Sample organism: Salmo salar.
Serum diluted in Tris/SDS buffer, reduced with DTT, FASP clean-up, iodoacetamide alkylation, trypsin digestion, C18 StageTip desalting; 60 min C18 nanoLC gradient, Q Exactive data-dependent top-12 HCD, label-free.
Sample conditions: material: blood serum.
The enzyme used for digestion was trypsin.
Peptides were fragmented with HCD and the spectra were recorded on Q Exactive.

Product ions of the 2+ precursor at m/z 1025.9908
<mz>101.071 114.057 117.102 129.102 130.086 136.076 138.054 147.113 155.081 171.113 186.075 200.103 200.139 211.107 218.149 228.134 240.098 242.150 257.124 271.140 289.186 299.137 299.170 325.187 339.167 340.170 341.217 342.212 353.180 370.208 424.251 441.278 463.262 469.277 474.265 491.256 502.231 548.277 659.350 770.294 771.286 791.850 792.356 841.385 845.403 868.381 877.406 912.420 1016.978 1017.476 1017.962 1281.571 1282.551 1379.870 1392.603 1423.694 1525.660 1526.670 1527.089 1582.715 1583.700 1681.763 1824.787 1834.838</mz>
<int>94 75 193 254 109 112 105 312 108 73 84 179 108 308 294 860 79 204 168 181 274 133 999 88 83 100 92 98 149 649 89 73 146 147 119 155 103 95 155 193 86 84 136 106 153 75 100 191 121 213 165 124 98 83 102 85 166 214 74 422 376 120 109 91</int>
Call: not identified